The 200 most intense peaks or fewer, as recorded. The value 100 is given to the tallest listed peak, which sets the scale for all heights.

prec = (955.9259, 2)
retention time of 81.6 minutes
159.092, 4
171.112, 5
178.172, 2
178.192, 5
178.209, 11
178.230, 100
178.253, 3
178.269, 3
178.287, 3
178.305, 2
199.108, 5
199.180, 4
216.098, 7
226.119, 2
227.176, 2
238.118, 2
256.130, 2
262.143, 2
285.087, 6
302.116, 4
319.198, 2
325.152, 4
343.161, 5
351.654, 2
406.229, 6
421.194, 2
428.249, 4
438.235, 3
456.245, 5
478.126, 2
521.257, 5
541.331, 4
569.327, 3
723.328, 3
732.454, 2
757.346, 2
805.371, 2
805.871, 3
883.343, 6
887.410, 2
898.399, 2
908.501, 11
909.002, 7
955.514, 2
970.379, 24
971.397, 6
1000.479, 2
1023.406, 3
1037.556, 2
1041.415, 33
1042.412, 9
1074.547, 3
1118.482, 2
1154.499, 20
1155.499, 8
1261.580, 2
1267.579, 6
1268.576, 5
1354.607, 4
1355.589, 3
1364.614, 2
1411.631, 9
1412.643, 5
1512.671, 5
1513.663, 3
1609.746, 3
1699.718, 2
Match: WDPTGSLLASC[Carbamidomethyl]SDDSTAK
Confidence in the match: 99%
Molecular formula: C79H123N21O32S
Calculated monoisotopic mass: 1909.8364 Da
Error: +0.5 ppm
Bonds covered: 13 of 17
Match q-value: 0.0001
Measured neutral mass: 1909.837 Da
Order not fixed by the main ion series: W1-D2, S12-D13, T16-K18
Fragment annotation:
159.092: imm. W
238.118: internal PTG-H2O
256.130: internal PTG
302.116: b2
319.198: y3
343.161: internal PTGS
406.229: y4
456.245: internal PTGSL
478.126: internal C[Carbamidomethyl]SDD
521.257: y5
569.327: internal PTGSLL
723.328: y7
757.346: b7
805.371: y16++
805.871: y16++ M+1
883.343: y8
970.379: y9
1023.406: y10-H2O
1041.415: y10
1042.412: y10 M+1
1154.499: y11
1155.499: y11 M+1
1267.579: y12
1268.576: y12 M+1
1354.607: y13
1411.631: y14
1412.643: y14 M+1
1512.671: y15
1513.663: y15 M+1
1609.746: y16

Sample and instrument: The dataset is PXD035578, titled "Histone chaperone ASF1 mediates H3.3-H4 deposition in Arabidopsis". The sample comes from Arabidopsis thaliana. Digestion of the proteins employed trypsin. MS/MS fragmentation: HCD.